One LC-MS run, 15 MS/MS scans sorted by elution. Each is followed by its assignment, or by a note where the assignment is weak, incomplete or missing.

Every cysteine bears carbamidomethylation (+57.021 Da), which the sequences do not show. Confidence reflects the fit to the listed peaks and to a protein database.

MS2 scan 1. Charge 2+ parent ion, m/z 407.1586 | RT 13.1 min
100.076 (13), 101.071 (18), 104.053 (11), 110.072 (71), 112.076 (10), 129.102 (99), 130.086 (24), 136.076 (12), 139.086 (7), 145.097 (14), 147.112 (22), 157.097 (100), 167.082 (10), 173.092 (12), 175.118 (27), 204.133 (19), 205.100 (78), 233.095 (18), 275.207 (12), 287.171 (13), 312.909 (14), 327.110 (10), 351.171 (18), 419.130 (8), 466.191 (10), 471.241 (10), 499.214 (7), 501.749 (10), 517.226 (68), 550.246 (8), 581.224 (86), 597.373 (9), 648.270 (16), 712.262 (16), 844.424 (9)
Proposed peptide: TMDDM(ox)GK
Confidence: very high, 99%
Peak labels: 129.102 (y1-H2O); 581.224 (y5); 205.100 (a2); 517.226 (y5-CH4SO); 130.086 (y1-NH3); 147.112 (y1); 204.133 (y2); 351.171 (y3); 233.095 (b2); 712.262 (y6); 287.171 (y3-CH4SO); 104.053 (Imm-M); 466.191 (y4)

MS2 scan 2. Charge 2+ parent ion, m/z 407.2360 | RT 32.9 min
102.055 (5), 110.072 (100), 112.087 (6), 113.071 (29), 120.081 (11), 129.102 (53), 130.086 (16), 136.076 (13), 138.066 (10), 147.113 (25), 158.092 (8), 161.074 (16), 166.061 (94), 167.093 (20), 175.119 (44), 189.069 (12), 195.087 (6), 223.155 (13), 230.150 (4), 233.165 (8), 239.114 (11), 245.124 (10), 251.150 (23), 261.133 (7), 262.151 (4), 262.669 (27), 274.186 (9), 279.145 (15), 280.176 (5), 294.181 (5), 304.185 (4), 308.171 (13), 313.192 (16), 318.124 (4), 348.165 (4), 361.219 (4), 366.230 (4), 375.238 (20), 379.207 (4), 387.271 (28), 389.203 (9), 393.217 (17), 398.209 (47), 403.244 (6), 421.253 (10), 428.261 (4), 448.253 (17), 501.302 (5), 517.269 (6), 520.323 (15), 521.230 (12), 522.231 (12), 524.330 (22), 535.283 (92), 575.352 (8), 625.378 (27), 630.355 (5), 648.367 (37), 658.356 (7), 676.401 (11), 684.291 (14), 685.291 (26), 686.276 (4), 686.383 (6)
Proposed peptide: HTLSISR
Confidence: moderate, 70%
Peak labels: 110.072 (Imm-H); 175.119 (y1); 375.238 (y3); 239.114 (b2); 676.401 (y6); 245.124 (y2-NH3); 575.352 (y5); 158.092 (y1-NH3); 112.087 (Imm-R-NH3); 262.151 (y2)

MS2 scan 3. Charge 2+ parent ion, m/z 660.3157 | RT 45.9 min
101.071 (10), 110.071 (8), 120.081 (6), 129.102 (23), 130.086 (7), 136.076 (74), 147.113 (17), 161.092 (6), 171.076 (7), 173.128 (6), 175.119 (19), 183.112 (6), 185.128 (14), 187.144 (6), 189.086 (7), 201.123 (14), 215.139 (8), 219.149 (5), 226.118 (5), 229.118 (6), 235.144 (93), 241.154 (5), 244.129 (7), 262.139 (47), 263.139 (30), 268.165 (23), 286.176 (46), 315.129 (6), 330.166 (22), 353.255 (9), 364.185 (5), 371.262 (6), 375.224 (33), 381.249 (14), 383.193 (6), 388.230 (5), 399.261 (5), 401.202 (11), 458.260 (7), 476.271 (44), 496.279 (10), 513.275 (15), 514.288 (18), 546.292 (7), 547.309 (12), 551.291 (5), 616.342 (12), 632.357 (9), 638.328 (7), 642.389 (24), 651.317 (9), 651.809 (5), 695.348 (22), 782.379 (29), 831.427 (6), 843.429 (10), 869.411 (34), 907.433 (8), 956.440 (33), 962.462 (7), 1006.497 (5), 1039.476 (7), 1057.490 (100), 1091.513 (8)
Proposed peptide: EVEMDAVGKEGR
Confidence: moderate, 75%
Peak labels: 330.166 (a3); 175.119 (y1); 201.123 (a2); 651.317 (prec-H2O++); 1091.513 (y10); 546.292 (y5); 962.462 (y9); 229.118 (b2); 831.427 (y8); 651.809 (prec-NH3++)

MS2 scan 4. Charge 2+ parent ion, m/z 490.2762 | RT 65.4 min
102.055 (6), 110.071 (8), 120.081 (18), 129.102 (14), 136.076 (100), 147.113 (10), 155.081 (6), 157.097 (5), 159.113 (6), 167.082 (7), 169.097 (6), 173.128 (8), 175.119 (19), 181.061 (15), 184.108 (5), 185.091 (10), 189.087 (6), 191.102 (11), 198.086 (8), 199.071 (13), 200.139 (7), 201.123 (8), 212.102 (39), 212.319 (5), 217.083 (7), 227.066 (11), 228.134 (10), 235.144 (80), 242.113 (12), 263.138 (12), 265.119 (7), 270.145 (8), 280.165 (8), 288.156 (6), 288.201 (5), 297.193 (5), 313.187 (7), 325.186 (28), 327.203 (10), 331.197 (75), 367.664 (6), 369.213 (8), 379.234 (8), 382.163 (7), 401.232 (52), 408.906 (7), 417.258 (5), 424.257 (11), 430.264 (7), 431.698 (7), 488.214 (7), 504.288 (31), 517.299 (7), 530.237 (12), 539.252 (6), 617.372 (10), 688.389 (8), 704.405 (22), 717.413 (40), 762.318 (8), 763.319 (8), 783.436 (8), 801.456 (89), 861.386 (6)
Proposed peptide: YVSISVPSK
Confidence: very high, 99%
Peak labels: 136.076 (Imm-Y); 235.144 (a2); 331.197 (y3); 717.413 (y7); 129.102 (y1-H2O); 263.138 (b2); 147.113 (y1); 270.145 (internal-SIS-H2O); 313.187 (y3-H2O); 430.264 (y4); 517.299 (y5); 288.156 (internal-SIS)
Likely also present: EDPNLVPSISNKR (3+), giving 175.119 (y1); 417.258 (y3); 504.288 (y4); 617.372 (y5); 704.405 (y6); 801.456 (y7)

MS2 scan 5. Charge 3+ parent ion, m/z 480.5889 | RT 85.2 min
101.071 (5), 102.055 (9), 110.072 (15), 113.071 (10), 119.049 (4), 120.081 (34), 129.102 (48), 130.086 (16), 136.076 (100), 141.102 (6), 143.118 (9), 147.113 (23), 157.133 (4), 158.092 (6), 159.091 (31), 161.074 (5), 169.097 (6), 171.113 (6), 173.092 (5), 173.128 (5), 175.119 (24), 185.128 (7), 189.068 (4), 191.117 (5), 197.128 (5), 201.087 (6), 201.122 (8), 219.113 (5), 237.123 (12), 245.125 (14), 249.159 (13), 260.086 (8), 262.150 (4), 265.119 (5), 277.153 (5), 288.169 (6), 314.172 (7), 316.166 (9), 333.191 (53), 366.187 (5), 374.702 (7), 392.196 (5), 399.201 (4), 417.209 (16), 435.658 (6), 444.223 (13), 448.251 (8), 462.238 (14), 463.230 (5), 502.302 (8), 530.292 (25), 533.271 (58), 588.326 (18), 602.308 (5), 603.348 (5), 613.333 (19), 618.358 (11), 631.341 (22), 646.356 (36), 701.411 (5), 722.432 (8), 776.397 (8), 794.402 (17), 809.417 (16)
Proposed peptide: KSSGGLTYIAEWK
Confidence: very high, 99%
Peak labels: 136.076 (Imm-Y); 533.271 (y4); 333.191 (y2); 129.102 (y1-H2O); 646.356 (y5); 159.091 (Imm-W); 530.292 (b6); 147.113 (y1); 631.341 (b7); 613.333 (b7-H2O); 794.402 (b8); 417.209 (b5); 809.417 (y6); 130.086 (y1-NH3); 462.238 (y3); 444.223 (y3-H2O); 249.159 (internal-YI-CO); 237.123 (internal-TY-CO); 316.166 (y2-NH3); 102.055 (Imm-E); 143.118 (internal-GL-CO); 776.397 (b8-H2O); 502.302 (a6); 185.128 (internal-IA); 314.172 (internal-IAE); 171.113 (internal-GL); 201.087 (internal-AE); 173.092 (internal-AE-CO); 603.348 (a7); 265.119 (internal-TY); 277.153 (internal-YI); 157.133 (internal-IA-CO); 399.201 (b5-H2O)

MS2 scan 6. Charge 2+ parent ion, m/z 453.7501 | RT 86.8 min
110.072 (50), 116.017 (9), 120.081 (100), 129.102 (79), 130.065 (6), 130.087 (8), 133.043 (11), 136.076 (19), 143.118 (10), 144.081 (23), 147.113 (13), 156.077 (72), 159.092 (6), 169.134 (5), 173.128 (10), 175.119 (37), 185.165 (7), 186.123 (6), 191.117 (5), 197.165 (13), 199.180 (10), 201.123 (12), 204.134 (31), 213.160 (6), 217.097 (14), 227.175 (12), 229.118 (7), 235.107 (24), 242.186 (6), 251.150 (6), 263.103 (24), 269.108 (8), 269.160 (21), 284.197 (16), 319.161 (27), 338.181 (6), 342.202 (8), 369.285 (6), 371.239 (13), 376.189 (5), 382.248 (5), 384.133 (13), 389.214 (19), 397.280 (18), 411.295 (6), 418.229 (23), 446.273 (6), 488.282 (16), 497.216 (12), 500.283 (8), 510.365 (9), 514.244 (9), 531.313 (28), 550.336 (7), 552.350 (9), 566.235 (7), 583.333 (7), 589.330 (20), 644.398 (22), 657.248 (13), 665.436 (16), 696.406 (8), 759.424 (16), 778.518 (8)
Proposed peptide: FDILVDGK
Confidence: very high, 99%
Peak labels: 120.081 (Imm-F); 129.102 (y1-H2O); 204.134 (y2); 531.313 (y5); 319.161 (y3); 235.107 (a2); 263.103 (b2); 418.229 (y4); 644.398 (y6); 759.424 (y7); 147.113 (y1); 130.087 (y1-NH3); 342.202 (internal-DIL); 186.123 (y2-H2O); 376.189 (b3)
Likely also present: HMDLCLTVVDR (3+), giving 175.119 (y1); 269.108 (b2); 384.133 (b3); 389.214 (y3); 488.282 (y4); 497.216 (b4); 589.330 (y5); 657.248 (b5)

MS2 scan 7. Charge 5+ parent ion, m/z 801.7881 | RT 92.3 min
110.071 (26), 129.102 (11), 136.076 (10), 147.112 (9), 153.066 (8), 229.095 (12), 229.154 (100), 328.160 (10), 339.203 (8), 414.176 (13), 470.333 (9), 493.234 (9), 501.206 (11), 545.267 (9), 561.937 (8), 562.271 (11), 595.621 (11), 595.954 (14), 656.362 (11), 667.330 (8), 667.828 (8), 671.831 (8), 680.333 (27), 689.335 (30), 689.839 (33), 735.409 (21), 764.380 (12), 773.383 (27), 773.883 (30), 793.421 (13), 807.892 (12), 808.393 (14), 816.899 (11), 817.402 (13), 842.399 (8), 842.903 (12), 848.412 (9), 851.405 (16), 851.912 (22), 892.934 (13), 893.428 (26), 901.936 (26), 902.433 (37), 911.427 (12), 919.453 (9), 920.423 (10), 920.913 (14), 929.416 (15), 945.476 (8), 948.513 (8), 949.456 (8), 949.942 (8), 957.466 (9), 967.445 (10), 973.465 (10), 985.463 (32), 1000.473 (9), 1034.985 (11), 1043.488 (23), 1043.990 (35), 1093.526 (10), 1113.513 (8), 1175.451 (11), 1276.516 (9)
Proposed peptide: EFHSPLHHPPPTPASSTVSTTEDTEHLVYNHTTQPL
Confidence: high, 90%
Peak labels: 229.154 (y2); 902.433 (b17-H2O++ isotope); 1043.990 (y18++ isotope); 689.839 (b12++ isotope); 985.463 (b8); 689.335 (b12++); 773.883 (b14++ isotope); 773.383 (b14++); 680.333 (b12-H2O++); 901.936 (b17-H2O++); 110.071 (Imm-H); 1043.488 (y18++); 851.912 (b16-H2O++ isotope); 851.405 (b16-H2O++); 808.393 (b15-H2O++ isotope); 414.176 (b3); 817.402 (b15++ isotope); 807.892 (b15-H2O++); 764.380 (b14-H2O++); 1034.985 (y18-NH3++); 816.899 (b15++); 501.206 (b4); 973.465 (y8); 967.445 (b8-H2O); 136.076 (Imm-Y); 493.234 (b8++); 848.412 (b7); 957.466 (a8); 949.456 (y16++); 339.203 (y3-H2O)

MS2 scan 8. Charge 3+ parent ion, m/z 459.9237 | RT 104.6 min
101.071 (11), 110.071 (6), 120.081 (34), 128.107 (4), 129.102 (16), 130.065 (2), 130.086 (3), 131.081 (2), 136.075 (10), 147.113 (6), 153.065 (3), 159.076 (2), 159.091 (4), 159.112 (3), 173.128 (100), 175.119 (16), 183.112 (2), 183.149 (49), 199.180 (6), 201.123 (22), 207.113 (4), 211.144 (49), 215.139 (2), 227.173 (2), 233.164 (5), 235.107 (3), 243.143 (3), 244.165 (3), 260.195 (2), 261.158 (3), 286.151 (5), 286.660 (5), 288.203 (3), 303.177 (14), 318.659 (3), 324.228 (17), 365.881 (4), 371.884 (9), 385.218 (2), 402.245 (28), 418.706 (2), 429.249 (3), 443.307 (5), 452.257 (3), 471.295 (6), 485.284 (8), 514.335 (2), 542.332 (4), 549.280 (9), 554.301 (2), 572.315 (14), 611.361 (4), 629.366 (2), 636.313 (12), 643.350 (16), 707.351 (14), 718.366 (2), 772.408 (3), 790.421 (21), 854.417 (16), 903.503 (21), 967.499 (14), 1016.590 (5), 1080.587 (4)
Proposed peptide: TVPLLFASM(ox)VQR
Confidence: very high, 99%
Peak labels: 173.128 (a2); 183.149 (internal-PL-CO); 211.144 (internal-PL); 120.081 (Imm-F); 402.245 (y3); 201.123 (b2); 790.421 (y7-CH4SO); 903.503 (y8-CH4SO); 324.228 (internal-PLL); 854.417 (y7); 175.119 (y1); 643.350 (y6-CH4SO); 967.499 (y8); 303.177 (y2); 572.315 (y5-CH4SO); 707.351 (y6); 636.313 (y5); 101.071 (Imm-Q); 549.280 (y4); 485.284 (y4-CH4SO); 471.295 (internal-PLLF); 199.180 (internal-LL-CO); 286.660 (y5-CH4SO++); 233.164 (internal-LF-CO); 1016.590 (y9-CH4SO); 286.151 (y2-NH3); 542.332 (internal-PLLFA); 1080.587 (y9); 261.158 (internal-LF); 318.659 (y5++); 227.173 (internal-LL); 159.076 (internal-AS); 418.706 (y7-H2O++); 629.366 (internal-PLLFAS); 131.081 (internal-AS-CO); 385.218 (y3-NH3); 183.112 (b2-H2O)

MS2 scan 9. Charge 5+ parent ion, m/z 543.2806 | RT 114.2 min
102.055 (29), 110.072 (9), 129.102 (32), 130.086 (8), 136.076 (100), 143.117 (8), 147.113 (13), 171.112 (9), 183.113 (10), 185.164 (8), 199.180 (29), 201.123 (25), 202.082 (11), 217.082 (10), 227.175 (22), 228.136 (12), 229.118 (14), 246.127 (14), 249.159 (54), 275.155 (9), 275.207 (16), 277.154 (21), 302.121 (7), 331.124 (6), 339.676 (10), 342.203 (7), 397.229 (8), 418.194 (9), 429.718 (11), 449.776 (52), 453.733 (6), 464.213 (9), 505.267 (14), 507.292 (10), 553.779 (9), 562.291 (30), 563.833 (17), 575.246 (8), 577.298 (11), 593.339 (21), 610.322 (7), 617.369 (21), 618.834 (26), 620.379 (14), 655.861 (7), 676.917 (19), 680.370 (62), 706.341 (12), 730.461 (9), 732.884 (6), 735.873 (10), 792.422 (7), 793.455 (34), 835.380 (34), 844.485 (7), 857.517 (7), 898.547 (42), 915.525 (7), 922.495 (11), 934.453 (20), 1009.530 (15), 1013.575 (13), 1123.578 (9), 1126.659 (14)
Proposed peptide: CLWRPAFFLHAALPSSPQDQDKK
Confidence: low, 60%
Peak labels: 129.102 (y1-H2O); 275.207 (y2); 246.127 (a2); 147.113 (y1); 429.718 (y7++); 735.873 (b12++); 110.072 (Imm-H); 130.086 (y1-NH3); 792.422 (b13++)
Likely also present: YGKDLEEVLNSELSGNFKK (4+), giving 464.213 (b4); 577.298 (b5); 593.339 (y5); 680.370 (y6); 706.341 (b6); 793.455 (y7); 835.380 (b7); 922.495 (y8); 934.453 (b8); 1009.530 (y9); 1123.578 (y10)

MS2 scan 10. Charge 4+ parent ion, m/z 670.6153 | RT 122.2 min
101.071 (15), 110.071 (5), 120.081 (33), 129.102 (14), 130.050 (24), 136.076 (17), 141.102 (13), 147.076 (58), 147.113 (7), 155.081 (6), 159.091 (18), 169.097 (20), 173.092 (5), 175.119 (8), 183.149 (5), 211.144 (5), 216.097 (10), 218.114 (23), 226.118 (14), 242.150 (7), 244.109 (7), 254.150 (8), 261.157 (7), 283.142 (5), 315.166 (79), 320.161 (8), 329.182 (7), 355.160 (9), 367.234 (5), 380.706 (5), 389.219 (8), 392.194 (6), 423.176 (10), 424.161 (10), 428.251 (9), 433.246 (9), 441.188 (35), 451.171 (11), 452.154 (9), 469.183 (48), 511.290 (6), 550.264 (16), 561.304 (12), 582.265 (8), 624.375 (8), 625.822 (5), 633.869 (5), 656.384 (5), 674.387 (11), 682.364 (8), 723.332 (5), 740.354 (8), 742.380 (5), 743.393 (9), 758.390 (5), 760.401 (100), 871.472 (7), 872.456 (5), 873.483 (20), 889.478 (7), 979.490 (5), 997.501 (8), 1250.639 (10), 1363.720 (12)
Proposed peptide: ATFLQISQIPQENSAIKEPGVLPAQ
Confidence: high, 90%
Peak labels: 315.166 (y3); 147.076 (y1); 120.081 (Imm-F); 130.050 (y1-NH3); 218.114 (y2); 101.071 (Imm-Q); 561.304 (b5); 674.387 (b6); 428.251 (y4); 433.246 (b4); 355.160 (internal-PQE); 254.150 (internal-PGV); 320.161 (b3); 389.219 (internal-FLQ); 871.472 (b8-H2O); 889.478 (b8); 329.182 (internal-QIS); 155.081 (b2-H2O); 367.234 (internal-PGVL); 656.384 (b6-H2O); 872.456 (b8-NH3); 173.092 (b2)

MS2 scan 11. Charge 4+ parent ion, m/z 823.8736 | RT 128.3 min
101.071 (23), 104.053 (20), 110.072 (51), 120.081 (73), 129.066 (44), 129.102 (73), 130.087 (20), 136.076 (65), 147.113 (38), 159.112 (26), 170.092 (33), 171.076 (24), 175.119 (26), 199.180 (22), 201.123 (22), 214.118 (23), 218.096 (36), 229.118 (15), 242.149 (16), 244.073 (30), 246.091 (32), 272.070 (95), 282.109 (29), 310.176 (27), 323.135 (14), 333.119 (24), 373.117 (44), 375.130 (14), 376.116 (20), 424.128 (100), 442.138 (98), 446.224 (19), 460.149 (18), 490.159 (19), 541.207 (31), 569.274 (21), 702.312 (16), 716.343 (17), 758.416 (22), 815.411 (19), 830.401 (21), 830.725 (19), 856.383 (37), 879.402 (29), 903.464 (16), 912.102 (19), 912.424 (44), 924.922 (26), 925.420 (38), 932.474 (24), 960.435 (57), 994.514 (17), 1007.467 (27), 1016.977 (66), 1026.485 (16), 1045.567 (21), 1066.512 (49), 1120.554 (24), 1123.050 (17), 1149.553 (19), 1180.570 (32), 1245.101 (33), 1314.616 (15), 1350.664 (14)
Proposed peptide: (pyro)-QCTSVNMEDLVIAHHEMGHIQYFMQYK
Confidence: very high, 99%
Peak labels: 442.138 (b4-H2O); 272.070 (b2); 129.102 (y1-H2O); 120.081 (Imm-F); 1016.977 (y16++); 136.076 (Imm-Y); 960.435 (y15++); 110.072 (Imm-H); 1066.512 (y17++); 373.117 (b3); 925.420 (y14++ isotope); 147.113 (y1); 856.383 (y13++); 218.096 (internal-NM-CO); 1245.101 (y20++); 246.091 (internal-NM); 1180.570 (y19++); 541.207 (b5-H2O); 244.073 (a2); 879.402 (y6); 310.176 (y2); 1007.467 (y7); 924.922 (y14++); 1120.554 (y8); 214.118 (internal-VN); 101.071 (Imm-Q); 201.123 (internal-DL-CO); 569.274 (y4); 830.401 (y20+++); 376.116 (internal-MED); 130.087 (y1-NH3); 104.053 (Imm-M); 912.102 (y22+++); 490.159 (internal-NMED); 460.149 (b4); 716.343 (y5); 1123.050 (y18++); 242.149 (internal-IQ); 1314.616 (y10); 229.118 (internal-DL); 375.130 (internal-NME)

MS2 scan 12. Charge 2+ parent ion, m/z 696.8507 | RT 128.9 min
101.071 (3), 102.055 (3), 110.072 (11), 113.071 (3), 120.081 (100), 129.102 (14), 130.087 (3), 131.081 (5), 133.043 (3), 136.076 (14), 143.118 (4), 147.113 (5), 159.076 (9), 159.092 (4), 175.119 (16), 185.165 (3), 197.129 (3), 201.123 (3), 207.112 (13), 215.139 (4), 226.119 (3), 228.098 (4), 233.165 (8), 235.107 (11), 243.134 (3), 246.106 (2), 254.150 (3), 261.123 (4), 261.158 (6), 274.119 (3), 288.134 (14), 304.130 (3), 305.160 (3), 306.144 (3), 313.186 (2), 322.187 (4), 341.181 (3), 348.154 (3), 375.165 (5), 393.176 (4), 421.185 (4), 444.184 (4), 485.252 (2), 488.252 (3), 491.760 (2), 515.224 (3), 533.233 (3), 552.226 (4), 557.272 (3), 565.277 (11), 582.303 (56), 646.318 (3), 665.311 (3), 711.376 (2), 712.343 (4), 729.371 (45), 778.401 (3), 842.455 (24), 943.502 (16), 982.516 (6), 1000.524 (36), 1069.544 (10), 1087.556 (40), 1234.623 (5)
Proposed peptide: ASFSGTLFPYFR
Confidence: very high, 99%
Peak labels: 120.081 (Imm-F); 582.303 (y4); 729.371 (y5); 1087.556 (y9); 1000.524 (y8); 842.455 (y6); 943.502 (y7); 175.119 (y1); 136.076 (Imm-Y); 288.134 (b3-H2O); 207.112 (internal-SF-CO); 565.277 (y4-NH3); 235.107 (internal-SF); 1069.544 (y9-H2O); 159.076 (b2); 233.165 (internal-LF-CO); 261.158 (internal-LF); 982.516 (y8-H2O); 375.165 (b4-H2O); 1234.623 (y10); 131.081 (a2); 712.343 (y5-NH3); 261.123 (internal-PY); 215.139 (internal-TL); 393.176 (b4); 322.187 (y2); 228.098 (internal-SGT-H2O); 305.160 (y2-NH3); 646.318 (b7-H2O); 197.129 (internal-TL-H2O); 306.144 (b3); 533.233 (b6-H2O); 491.760 (y8-H2O++); 485.252 (y3); 246.106 (internal-SGT)

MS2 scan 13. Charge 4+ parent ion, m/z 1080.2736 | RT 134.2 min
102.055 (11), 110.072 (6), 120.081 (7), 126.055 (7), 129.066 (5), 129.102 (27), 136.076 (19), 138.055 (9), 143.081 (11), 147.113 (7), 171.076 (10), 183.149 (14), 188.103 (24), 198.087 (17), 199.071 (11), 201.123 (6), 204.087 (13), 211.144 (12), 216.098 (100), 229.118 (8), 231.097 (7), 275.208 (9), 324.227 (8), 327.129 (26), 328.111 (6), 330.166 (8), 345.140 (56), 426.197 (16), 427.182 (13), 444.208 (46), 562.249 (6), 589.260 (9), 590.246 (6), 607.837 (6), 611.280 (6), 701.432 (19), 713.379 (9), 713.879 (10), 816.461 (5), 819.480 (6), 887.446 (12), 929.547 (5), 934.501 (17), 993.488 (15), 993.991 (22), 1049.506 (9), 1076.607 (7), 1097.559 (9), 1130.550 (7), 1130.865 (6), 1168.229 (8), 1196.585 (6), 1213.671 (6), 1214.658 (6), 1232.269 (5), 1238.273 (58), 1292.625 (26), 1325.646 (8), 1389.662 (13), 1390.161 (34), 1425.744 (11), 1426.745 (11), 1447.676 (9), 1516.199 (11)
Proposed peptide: NTEVYPILSSALHDPQYFEQPDSFNPDHFLDANGALKK
Confidence: high, 90%
Peak labels: 216.098 (b2); 345.140 (b3); 444.208 (b4); 1390.161 (b24++); 129.102 (y1-H2O); 327.129 (b3-H2O); 188.103 (a2); 993.991 (y18++ isotope); 136.076 (Imm-Y); 701.432 (y7); 198.087 (b2-H2O); 426.197 (b4-H2O); 993.488 (y18++); 183.149 (internal-PI-CO); 427.182 (b4-NH3); 1389.662 (y24++); 887.446 (y16++); 211.144 (internal-PI); 199.071 (b2-NH3); 1426.745 (b13 isotope); 102.055 (Imm-E); 1425.744 (b13); 713.879 (b13++ isotope); 713.379 (b13++); 589.260 (b5-H2O); 275.208 (y2); 1168.229 (b30+++); 330.166 (internal-TEV); 324.227 (internal-PIL); 229.118 (internal-EV); 120.081 (Imm-F); 231.097 (internal-TE); 1076.607 (y10); 147.113 (y1); 1213.671 (y11); 328.111 (b3-NH3); 590.246 (b5-NH3); 110.072 (Imm-H); 201.123 (internal-LS); 129.066 (internal-GA); 816.461 (y8); 929.547 (y9)

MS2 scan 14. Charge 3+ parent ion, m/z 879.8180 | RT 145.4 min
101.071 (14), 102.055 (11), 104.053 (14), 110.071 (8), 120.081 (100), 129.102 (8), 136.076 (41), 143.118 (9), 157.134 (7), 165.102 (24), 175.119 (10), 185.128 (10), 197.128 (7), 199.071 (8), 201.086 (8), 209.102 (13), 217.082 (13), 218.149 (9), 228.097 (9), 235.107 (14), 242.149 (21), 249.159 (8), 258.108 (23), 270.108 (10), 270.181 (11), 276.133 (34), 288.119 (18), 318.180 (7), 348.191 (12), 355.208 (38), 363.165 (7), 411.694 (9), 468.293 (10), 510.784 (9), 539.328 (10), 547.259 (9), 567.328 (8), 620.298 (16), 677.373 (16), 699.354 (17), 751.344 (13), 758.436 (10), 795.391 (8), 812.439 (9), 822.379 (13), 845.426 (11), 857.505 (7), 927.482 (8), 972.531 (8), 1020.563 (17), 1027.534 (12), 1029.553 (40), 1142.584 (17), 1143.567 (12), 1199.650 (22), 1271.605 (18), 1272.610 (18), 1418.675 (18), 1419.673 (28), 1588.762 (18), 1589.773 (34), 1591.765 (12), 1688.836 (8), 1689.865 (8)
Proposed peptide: LQQHGIPVFIFSAGIGDVLEEVIR
Confidence: high, 90%
Peak labels: 120.081 (Imm-F); 1029.553 (y9); 1199.650 (y11); 242.149 (b2); 1020.563 (b9); 677.373 (b6); 101.071 (Imm-Q); 348.191 (internal-IFS); 102.055 (Imm-E); 758.436 (y6); 175.119 (y1); 547.259 (b5-NH3); 510.784 (b9++); 567.328 (b10++); 972.531 (y8); 110.071 (Imm-H); 857.505 (y7)
Likely also present: FQSSAVMALQEASEAYLVGLFEDTNLCAIHAK (4+), giving 218.149 (y2); 276.133 (b2); 355.208 (y3); 363.165 (b3); 468.293 (y4); 539.328 (y5); 620.298 (b6); 699.354 (y6); 751.344 (b7); 812.439 (y7); 822.379 (b8); 1027.534 (y9); 1271.605 (y11); 1418.675 (y12)

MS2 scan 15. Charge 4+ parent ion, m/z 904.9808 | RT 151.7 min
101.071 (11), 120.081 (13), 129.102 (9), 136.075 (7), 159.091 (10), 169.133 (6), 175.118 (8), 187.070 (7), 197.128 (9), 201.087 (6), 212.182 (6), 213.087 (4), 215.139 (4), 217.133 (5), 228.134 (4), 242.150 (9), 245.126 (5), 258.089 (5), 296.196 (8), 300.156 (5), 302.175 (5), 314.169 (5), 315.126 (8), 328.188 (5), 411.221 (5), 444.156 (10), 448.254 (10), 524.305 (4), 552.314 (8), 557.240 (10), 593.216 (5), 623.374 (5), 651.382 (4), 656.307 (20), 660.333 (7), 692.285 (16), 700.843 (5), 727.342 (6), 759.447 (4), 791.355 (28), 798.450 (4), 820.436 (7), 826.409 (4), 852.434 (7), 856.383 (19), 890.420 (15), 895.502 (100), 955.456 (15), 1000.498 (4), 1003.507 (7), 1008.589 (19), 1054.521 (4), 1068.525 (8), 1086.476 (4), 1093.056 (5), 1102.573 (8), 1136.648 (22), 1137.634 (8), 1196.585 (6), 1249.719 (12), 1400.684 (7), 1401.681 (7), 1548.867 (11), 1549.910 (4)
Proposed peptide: DAQYDVVVIDPVVPCGELVAEVLQIPFVYTLR
Confidence: very high, 99%
Peak labels: 895.502 (y7); 791.355 (b7); 1136.648 (y9); 656.307 (internal-PCGELV); 1008.589 (y8); 692.285 (b6); 890.420 (b8); 120.081 (Imm-F); 1249.719 (y10); 101.071 (Imm-Q); 1548.867 (y13); 448.254 (y7++); 557.240 (internal-PCGEL); 444.156 (internal-PCGE); 197.128 (internal-PV); 242.150 (internal-LQ); 315.126 (b3); 552.314 (y4); 175.118 (y1); 1102.573 (y19++); 296.196 (internal-PVV); 136.075 (Imm-Y); 1003.507 (b9); 187.070 (b2); 169.133 (internal-PV-CO); 201.087 (internal-AE); 593.216 (b5); 314.169 (internal-DVV); 300.156 (internal-GEL); 328.188 (internal-VID); 217.133 (internal-PF-CO); 411.221 (internal-DPVV); 245.126 (internal-PF); 258.089 (internal-PC); 798.450 (y6); 651.382 (y5); 213.087 (internal-DP); 215.139 (internal-TL)

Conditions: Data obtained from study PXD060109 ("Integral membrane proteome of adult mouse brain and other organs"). The sample was prepared from Mus musculus. Sample details: genotype: wild type; material: intestine; extract: integral membrane fraction (carbonate-extracted); time: adult. Digestion: trypsin.